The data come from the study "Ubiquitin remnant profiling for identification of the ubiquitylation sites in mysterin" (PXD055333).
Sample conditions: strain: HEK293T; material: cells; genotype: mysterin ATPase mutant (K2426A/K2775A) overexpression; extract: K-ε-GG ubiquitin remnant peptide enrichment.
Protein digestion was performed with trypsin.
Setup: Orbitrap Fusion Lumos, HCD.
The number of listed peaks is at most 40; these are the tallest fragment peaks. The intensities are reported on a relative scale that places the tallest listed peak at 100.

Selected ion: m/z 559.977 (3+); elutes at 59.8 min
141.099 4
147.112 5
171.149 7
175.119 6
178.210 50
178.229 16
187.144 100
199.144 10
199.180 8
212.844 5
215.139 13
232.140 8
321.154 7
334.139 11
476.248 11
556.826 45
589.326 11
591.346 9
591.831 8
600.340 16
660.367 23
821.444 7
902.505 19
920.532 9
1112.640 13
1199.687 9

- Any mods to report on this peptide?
  Yes, it bears a diglycine remnant of ubiquitin on K8.

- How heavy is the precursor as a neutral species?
  In daltons, 1676.909, from (m/z − 1.00728) × 3.

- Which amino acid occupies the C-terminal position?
  K = lysine.

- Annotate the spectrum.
  m/z 147.112: y1
m/z 476.248: y4
m/z 589.326: y5
m/z 660.367: y6
m/z 902.505: y7
m/z 1112.640: y9
m/z 556.826: y9(2+)
m/z 600.340: y10(2+)
m/z 215.139: b2
m/z 591.831: y10-17(2+)
m/z 187.144: a2

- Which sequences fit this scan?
  TIYTSPIK(+114.04)ALSNQK
Reliability: 99%
Other candidates: none in contention

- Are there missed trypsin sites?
  Missed sites: 0.

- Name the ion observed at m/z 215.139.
  At m/z 215.139: b2, corresponding to the first 2 residues (TI), charge 1+.